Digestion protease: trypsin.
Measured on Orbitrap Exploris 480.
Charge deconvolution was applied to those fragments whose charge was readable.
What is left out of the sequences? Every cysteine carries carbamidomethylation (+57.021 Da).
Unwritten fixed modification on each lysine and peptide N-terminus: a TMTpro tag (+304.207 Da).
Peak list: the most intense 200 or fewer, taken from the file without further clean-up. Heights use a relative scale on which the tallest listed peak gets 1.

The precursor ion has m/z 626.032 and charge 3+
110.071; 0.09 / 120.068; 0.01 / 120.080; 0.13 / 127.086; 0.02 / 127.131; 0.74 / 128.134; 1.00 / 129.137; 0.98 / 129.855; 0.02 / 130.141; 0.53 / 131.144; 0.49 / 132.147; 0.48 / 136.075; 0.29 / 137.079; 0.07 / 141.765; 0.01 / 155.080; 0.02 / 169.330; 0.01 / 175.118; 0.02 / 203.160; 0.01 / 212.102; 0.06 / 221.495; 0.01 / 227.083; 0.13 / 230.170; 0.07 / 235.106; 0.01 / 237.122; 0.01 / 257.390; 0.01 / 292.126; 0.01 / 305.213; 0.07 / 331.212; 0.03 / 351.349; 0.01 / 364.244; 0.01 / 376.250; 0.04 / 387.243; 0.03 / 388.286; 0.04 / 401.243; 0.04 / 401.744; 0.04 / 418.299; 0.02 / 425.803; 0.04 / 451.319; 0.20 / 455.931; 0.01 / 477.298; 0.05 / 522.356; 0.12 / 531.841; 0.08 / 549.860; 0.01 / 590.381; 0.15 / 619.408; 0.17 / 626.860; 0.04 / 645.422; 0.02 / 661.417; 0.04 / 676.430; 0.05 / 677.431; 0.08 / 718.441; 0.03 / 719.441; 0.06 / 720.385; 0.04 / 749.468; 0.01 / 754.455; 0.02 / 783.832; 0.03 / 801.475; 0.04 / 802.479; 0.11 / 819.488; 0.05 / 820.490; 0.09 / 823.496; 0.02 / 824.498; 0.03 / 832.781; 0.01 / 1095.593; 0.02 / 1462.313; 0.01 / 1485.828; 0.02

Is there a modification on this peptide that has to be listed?
No modification to report.

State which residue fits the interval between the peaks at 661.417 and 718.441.
The gap equals 57.024 and corresponds to glycine (G), which has a residue mass of 57.021.

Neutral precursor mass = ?
(m/z − 1.00728) × 3 = 1875.074 Da.

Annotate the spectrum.
128.134 -> reporter ion, 129.137 -> reporter ion, 127.131 -> reporter ion, 130.141 -> reporter ion, 131.144 -> reporter ion, 132.147 -> reporter ion, 136.075 -> imm. Y, 451.319 -> y1+, 619.408 -> y3+, 590.381 -> b3+, 120.080 -> imm. F, 522.356 -> y2+, 305.213 -> tag ion, 137.079 -> imm. Y M+1, 819.488 -> b6+, 477.298 -> b2+, 676.430 -> y4+, 801.475 -> b6-H2O+, 376.250 -> b1+, 661.417 -> b4+, 718.441 -> b5+, 127.086 -> int GP-CO, 155.080 -> int GP, 823.496 -> y5+, 235.106 -> int YA

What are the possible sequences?
ATIAGTYAFGPAK
Reliability: high, 99%